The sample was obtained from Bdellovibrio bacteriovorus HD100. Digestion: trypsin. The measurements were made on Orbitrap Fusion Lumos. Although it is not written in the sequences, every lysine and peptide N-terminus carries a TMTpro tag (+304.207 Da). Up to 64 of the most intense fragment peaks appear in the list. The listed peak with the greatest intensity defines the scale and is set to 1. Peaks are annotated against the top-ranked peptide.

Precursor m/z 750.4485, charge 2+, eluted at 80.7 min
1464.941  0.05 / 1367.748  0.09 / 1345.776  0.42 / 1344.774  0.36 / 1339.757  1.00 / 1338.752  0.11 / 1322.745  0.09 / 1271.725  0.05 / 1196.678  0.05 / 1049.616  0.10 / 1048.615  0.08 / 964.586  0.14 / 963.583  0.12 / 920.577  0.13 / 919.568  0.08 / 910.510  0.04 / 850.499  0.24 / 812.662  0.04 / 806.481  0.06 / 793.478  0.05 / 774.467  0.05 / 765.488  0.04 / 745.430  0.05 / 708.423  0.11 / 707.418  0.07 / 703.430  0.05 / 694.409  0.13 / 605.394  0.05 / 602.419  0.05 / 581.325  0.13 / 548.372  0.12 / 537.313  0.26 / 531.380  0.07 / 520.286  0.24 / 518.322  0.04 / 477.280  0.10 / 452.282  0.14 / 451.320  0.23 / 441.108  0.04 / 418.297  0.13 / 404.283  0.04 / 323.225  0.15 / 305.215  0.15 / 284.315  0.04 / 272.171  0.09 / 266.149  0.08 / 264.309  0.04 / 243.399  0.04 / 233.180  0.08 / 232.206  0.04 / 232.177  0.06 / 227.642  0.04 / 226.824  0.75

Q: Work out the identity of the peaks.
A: internal PPA 266.149, y2 272.171, intact tag 305.215, b1 452.282, y5-17 520.286, y5 537.313, b2 581.325, b3 694.409, y7 707.418, b4 793.478, y8 806.481, b5 850.499, y9 919.568, b6 963.583, b6 13C 964.586, y10 1048.615

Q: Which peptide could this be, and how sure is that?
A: FELVGIPPAPR
Match confidence: 0.99
Alternatives: none found

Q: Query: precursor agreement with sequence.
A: The mass error is -0.5 ppm, as the calculated m/z is 750.4489.